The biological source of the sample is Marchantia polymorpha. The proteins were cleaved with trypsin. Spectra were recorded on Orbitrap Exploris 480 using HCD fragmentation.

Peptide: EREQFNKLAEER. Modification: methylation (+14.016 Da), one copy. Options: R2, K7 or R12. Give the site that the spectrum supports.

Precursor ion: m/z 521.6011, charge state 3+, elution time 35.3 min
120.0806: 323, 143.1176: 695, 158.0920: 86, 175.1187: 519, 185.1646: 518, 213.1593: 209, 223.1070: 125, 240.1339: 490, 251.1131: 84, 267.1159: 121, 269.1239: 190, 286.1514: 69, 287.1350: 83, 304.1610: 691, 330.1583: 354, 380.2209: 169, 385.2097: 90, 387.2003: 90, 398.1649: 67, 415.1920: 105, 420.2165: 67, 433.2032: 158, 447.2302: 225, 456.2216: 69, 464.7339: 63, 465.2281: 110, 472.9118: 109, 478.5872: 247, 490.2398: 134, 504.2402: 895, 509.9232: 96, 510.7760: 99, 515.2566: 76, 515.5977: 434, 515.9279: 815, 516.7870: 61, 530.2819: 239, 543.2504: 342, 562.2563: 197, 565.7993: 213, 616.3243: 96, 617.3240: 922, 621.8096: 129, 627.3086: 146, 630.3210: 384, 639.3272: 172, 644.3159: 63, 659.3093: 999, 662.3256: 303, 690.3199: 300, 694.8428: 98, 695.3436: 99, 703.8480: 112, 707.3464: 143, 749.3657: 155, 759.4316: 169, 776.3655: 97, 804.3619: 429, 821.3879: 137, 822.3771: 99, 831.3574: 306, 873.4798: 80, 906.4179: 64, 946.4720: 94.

The observation of b4 at 543.2504, b5 at 690.3199 and b6 at 804.3619 is consistent with K7 and inconsistent with R2. The assignment to K7 agrees with y2 at 304.1610, y4 at 504.2402 and y5 at 617.3240, while the assignment to R12 does not. EREQFNK[Methyl]LAEER, with K7 as the site.

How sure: 90%
Assignments: [(120.0806, "imm(F)"), (158.0920, "y1-NH3"), (175.1187, "y1"), (269.1239, "b2-NH3"), (286.1514, "b2"), (287.1350, "y2-NH3"), (304.1610, "y2"), (380.2209, "y6^2"), (387.2003, "a3"), (398.1649, "b3-NH3"), (415.1920, "b3"), (433.2032, "y3"), (464.7339, "b7-H2O^2"), (465.2281, "b7-NH3^2"), (478.5872, "y11^3"), (504.2402, "y4"), (510.7760, "y8^2"), (515.2566, "a4"), (515.5977, "p-H2O^3"), (515.9279, "p-NH3^3"), (530.2819, "b8^2"), (543.2504, "b4"), (565.7993, "b9^2"), (617.3240, "y5"), (621.8096, "b10-NH3^2"), (630.3210, "b10^2"), (639.3272, "y10^2"), (662.3256, "a5"), (690.3199, "b5"), (694.8428, "b11^2"), (695.3436, "b11^2 M+1"), (759.4316, "y6"), (776.3655, "a6"), (804.3619, "b6"), (873.4798, "y7"), (946.4720, "b7")]